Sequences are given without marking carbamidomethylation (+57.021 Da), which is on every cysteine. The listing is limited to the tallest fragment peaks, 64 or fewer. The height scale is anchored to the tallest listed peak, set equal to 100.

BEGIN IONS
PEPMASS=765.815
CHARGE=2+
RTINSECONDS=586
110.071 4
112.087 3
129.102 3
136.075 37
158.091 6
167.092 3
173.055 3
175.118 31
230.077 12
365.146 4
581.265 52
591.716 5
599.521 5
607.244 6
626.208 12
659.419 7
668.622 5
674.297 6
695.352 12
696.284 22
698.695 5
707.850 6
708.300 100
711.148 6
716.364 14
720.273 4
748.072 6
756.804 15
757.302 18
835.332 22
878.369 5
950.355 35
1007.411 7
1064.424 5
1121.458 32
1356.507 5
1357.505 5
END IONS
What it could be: {"DGGYGGGRDDGYGER": "90%"}
Elemental formula: C61H87N21O26 | Backbone bonds with an ion: 6 of 14 | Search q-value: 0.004 | Measured neutral mass: 1529.615 Da | Stretches of unproven order: Y4-D9, G11-E14
Fragment annotation: y(14)++ = 708.300, y(5) = 581.265, Y immonium = 136.075, b(10) = 950.355, y(11)-NH3 = 1121.458, y(1) = 175.118, b(9) = 835.332, parent-NH3++ = 757.302, parent-H2O++ = 756.804, b(3) = 230.077, y(9)-NH3 = 1007.411, y(1)-NH3 = 158.091, b(14) M+1 = 1357.505, b(14) = 1356.507, b(2) = 173.055, R-NH3 immonium = 112.087

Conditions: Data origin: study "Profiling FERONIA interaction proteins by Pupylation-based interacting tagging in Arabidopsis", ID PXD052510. The sample material stems from Arabidopsis thaliana. Sample details: strain: Col-0; extract: anti-FLAG immunoprecipitation of pupylated proteins. The digesting enzyme was trypsin. Spectra were recorded on Orbitrap Fusion Lumos using HCD fragmentation.